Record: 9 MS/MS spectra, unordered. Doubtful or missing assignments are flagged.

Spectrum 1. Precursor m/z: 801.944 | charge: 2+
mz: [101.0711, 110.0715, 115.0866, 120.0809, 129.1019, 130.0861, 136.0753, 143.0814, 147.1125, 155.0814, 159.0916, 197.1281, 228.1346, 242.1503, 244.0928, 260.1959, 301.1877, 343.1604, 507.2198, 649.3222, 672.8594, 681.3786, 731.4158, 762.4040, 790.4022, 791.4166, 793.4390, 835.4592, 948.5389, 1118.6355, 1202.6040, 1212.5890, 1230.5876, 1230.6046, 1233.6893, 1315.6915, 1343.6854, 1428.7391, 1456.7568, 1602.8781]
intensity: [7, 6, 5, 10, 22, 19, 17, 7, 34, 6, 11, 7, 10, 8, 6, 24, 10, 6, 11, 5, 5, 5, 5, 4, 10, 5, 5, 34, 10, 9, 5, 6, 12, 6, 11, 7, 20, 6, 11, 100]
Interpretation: AAVQDGILPGGGTALLK with a sodium ion in place of a proton (+21.982 Da) (unlocalised) (very likely, 90%)
Protein: Chaperone ATPase (DASC09_038760, A0AAV5QPB2)
Position in protein: 427-443
Observed mass: 1601.873 Da
Identified fragments: 101.07 (imm Q), 115.09 (a2), 129.10 (y1-H2O), 130.09 (y1-NH3), 143.08 (b2), 147.11 (y1), 242.15 (b3), 260.20 (y2), 507.22 (b5), 672.86 (y14-NH3++), 681.38 (y14++), 790.40 (b8), 793.44 (parent-NH3++), 1202.60 (a14), 1212.59 (b14-H2O), 1230.60 (b14), 1233.69 (y13), 1315.69 (a15), 1343.69 (b15), 1456.76 (b16), 1602.88 (parent)

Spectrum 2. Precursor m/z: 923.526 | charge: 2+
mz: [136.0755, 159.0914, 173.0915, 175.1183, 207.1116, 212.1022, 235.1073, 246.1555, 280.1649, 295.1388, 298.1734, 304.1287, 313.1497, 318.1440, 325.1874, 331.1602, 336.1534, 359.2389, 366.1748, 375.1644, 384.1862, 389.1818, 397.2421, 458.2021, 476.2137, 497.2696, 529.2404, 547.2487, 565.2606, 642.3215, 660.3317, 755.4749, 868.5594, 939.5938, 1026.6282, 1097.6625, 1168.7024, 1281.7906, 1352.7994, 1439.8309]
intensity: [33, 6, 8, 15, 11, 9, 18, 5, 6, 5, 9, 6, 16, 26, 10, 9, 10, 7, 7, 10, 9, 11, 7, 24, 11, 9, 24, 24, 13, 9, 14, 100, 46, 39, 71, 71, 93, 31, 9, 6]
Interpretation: unassigned
Observed mass: 1845.037 Da

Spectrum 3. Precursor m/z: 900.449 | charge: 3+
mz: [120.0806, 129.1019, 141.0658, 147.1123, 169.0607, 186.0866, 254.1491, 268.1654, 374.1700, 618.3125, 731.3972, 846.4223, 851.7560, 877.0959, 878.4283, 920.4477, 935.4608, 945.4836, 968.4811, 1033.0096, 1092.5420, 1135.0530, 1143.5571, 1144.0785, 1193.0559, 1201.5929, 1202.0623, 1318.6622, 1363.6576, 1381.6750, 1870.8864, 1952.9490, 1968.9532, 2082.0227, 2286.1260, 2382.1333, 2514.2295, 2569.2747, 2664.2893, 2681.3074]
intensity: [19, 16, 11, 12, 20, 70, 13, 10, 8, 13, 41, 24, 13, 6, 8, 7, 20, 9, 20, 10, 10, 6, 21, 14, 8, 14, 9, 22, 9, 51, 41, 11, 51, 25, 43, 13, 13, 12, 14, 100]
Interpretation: unknown
Observed mass: 2698.325 Da

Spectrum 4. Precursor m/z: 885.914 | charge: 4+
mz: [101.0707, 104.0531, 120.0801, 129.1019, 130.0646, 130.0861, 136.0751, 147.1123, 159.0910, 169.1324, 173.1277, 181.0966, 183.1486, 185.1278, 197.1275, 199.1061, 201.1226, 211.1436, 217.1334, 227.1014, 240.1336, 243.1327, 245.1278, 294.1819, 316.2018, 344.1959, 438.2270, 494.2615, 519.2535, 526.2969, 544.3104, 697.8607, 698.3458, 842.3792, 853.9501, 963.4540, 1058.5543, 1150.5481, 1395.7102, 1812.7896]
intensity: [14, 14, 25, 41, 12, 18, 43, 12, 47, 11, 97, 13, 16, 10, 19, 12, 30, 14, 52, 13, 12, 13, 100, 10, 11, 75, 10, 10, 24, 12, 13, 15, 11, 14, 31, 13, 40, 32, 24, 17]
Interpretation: TVPFVPISGWNGDNMIEASTNC(+57.02)PWYK(+57.02)GWEK (long shot, 35%)
Observed mass: 3539.627 Da
Identified fragments: 104.05 (imm M), 120.08 (imm F), 129.10 (y1-H2O), 130.09 (y1-NH3), 136.08 (imm Y), 147.11 (y1), 159.09 (imm W), 169.13 (int VP-CO), 173.13 (a2), 183.15 (int PI-CO), 197.13 (int VP), 201.12 (b2), 211.14 (int PI), 217.13 (int PF-CO), 243.13 (int IE), 245.13 (int PF), 344.20 (int VPF), 519.25 (y4), 526.30 (b5-H2O), 544.31 (b5), 842.38 (y13++), 1812.79 (y14)

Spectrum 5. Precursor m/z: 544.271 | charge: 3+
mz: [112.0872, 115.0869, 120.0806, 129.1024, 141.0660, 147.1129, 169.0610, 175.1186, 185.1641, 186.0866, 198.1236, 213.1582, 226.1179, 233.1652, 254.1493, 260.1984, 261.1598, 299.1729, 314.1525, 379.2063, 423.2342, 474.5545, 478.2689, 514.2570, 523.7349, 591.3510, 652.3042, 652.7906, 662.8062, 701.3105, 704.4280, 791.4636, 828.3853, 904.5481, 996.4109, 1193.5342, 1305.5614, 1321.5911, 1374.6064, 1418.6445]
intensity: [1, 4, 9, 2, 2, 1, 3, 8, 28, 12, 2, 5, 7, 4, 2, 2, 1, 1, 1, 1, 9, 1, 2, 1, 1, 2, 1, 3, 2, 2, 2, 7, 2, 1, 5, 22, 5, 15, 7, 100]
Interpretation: VIPQFMLQGGDFTR with a sodium ion in place of a proton (+21.982 Da); the site is not settled (toss-up, 40%)
Observed mass: 1629.791 Da
Identified fragments: 112.09 (imm R-NH3), 120.08 (imm F), 175.12 (y1), 185.16 (a2), 186.09 (int QG), 198.12 (int PQ-CO), 213.16 (b2), 226.12 (int PQ), 299.17 (int LQG), 423.23 (y3), 523.73 (y9++), 652.79 (y11-NH3++), 701.31 (y12-NH3++), 1193.53 (y10), 1321.59 (y11), 1418.64 (y12)

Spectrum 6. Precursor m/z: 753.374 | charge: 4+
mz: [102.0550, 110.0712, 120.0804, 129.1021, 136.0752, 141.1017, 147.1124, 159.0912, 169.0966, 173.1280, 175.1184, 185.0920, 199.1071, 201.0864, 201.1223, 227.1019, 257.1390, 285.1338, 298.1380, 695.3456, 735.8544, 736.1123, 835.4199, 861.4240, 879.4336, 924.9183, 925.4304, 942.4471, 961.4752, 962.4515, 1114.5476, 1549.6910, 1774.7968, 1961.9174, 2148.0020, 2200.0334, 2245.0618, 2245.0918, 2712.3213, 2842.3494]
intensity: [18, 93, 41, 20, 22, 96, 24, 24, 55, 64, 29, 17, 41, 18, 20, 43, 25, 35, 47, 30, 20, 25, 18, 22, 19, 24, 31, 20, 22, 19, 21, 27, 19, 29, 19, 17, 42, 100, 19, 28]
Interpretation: APEALFHPSVLGLESAGIDETTYNSILK with a calcium ion in place of two protons (+37.947 Da) (unlocalised) (toss-up, 40%)
Observed mass: 3009.467 Da
Identified fragments: 102.06 (imm E), 110.07 (imm H), 120.08 (imm F), 129.10 (y1-H2O), 136.08 (imm Y), 141.10 (a2), 147.11 (y1), 169.10 (b2), 173.13 (int SI-CO), 185.09 (int PS), 199.11 (int PE-CO), 201.09 (int EA), 201.12 (int SI), 227.10 (int PE), 257.14 (int FH-CO), 285.13 (int FH), 298.14 (b3), 695.35 (int PEALFH), 924.92 (y17++), 1114.55 (y21-NH3++), 1549.69 (y14), 1774.80 (y16-NH3), 1961.92 (y18), 2148.00 (y20), 2245.09 (y21), 2842.35 (y26)

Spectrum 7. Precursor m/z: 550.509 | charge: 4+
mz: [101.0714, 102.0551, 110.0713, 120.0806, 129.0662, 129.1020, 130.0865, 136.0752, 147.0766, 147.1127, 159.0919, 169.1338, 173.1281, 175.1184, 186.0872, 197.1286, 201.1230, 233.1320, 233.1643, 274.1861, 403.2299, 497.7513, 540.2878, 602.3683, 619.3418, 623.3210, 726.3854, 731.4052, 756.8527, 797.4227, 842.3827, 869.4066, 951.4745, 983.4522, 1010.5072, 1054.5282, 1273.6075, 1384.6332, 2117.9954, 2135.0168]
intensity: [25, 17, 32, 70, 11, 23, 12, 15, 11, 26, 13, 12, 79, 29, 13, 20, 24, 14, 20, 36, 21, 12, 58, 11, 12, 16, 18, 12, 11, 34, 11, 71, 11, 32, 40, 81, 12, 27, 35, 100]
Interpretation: SIFIVGVDNVSSQQM(+15.99)HEVR, carrying a calcium ion in place of two protons (+37.947 Da) at an undetermined site (toss-up, 40%)
Observed mass: 2198.007 Da
Identified fragments: 101.07 (imm Q), 102.06 (imm E), 110.07 (imm H), 120.08 (imm F), 173.13 (a2), 175.12 (y1), 201.12 (b2), 274.19 (y2), 403.23 (y3), 540.29 (y4), 623.32 (y5-CH4SO), 869.41 (b8), 983.45 (b9), 1384.63 (b13)

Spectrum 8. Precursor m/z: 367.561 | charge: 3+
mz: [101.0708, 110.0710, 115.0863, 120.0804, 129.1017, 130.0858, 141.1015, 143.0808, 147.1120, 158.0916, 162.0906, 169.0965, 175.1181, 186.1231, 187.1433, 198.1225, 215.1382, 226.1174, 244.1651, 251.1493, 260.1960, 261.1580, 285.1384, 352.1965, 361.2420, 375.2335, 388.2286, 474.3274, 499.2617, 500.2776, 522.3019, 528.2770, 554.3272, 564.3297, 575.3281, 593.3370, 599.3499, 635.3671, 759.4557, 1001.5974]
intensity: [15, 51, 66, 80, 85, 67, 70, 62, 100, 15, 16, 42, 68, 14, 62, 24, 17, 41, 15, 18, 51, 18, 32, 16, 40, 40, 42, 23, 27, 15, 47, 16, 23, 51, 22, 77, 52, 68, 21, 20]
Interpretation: VGK(+57.02)EGVITIK (likely, 70%)
Observed mass: 1099.661 Da
Identified fragments: 129.10 (a2), 130.09 (y1-NH3), 147.11 (y1), 260.20 (y2), 361.24 (y3), 474.33 (y4), 500.28 (a5), 528.28 (b5), 759.46 (y7), 1001.60 (y9)

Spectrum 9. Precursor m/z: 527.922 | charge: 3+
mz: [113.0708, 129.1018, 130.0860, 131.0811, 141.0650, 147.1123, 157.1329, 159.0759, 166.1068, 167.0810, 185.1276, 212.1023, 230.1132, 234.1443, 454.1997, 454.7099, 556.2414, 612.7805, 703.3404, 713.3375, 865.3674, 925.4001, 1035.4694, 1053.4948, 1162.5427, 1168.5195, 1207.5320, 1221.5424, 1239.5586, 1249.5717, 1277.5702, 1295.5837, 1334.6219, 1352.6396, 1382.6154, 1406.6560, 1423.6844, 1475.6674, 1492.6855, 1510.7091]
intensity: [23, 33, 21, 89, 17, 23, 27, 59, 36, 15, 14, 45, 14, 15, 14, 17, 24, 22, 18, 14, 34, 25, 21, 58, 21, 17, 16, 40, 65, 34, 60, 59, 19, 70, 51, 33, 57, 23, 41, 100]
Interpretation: ASALADALNAINNASK with a calcium ion in place of two protons (+37.947 Da) (unlocalised) (very likely, 90%)
Protein: Ribosomal 40S subunit protein S22A (DASC09_018380, A0AAV5QK37)
Position in protein: 4-19
Observed mass: 1580.744 Da
Identified fragments: 129.10 (y1-H2O), 130.09 (y1-NH3), 131.08 (a2), 141.07 (b2-H2O), 147.11 (y1), 157.13 (int AL-CO), 159.08 (b2), 185.13 (int AL), 212.10 (b3-H2O), 230.11 (b3), 234.14 (y2), 703.34 (y14-H2O++), 865.37 (b9), 1168.52 (y11), 1221.54 (y12-H2O), 1239.56 (y12), 1249.57 (a13), 1277.57 (b13), 1334.62 (y13-H2O), 1352.64 (y13), 1406.66 (y14-NH3), 1423.68 (y14), 1492.69 (y15-H2O), 1510.71 (y15)

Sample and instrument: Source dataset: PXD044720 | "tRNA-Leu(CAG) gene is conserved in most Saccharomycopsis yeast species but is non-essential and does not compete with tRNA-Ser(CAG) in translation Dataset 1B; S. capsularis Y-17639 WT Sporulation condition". The sample was sourced from Saccharomycopsis capsularis. The study asks whether the conserved tRNA-Leu(CAG) gene in Saccharomycopsis yeasts contributes to translation of CUG codons as leucine, particularly in sporulation genes. This dataset holds proteomic peak lists from wild-type S. capsularis grown under sporulation conditions, used to detect the amino acid at CUG codon sites. Cells from YM agar (25 °C, 24 days) lysed and digested with LysC/trypsin using Preomics iST kit, with or without iST fractionation; C18 nanoLC, 60 or 180 min gradient, Q Exactive DDA top-12 HCD. Digestion: trypsin. Spectrometer: Q Exactive. Where isotope peaks gave a fragment's charge, it was converted to its singly charged m/z.